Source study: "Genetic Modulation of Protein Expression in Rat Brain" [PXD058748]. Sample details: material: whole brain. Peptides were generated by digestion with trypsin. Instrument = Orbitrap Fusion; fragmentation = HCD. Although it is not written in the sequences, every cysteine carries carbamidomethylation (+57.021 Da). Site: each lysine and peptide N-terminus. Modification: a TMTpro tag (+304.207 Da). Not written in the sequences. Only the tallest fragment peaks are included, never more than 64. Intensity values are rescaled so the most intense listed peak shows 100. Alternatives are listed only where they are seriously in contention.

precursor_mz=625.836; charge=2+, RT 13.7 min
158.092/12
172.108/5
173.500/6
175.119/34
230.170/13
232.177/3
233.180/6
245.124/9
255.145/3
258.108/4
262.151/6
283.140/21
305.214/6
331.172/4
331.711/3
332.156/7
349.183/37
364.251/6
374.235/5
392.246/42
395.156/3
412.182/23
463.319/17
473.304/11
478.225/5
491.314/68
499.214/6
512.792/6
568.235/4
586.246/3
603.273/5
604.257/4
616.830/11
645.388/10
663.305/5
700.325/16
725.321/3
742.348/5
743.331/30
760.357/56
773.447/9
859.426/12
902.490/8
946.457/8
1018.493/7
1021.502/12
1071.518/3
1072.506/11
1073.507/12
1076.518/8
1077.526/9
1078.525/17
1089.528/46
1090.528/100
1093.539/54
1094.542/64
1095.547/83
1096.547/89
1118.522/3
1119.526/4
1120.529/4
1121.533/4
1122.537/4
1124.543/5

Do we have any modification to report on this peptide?
No modifications to list.

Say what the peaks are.
175.119 -> y1, 262.151 -> y2, 349.183 -> y3, 478.225 -> y4, 663.305 -> y6, 332.156 -> y6^2+, 760.357 -> y7, 859.426 -> y8, 392.246 -> b1, 491.314 -> b2, 645.388 -> b4, 773.447 -> b5, 902.490 -> b6, 158.092 -> y1-17, 245.124 -> y2-17, 331.172 -> y3-18, 742.348 -> y7-18, 743.331 -> y7-17, 473.304 -> b2-18, 364.251 -> a1, 463.319 -> a2, 616.830 -> p-18^2+, 283.140 -> PGQ internal, 412.182 -> PGQE internal, 499.214 -> PGQES internal, 586.246 -> PGQESS internal, 305.214 -> intact tag

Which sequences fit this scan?
SVPGQESSR
Assignment confidence: very strong

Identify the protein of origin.
Protein transport protein Sec31A (Sec31a, Q9Z2Q1), residues 793 to 801.

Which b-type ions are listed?
b1, b2, b4, b5 and b6.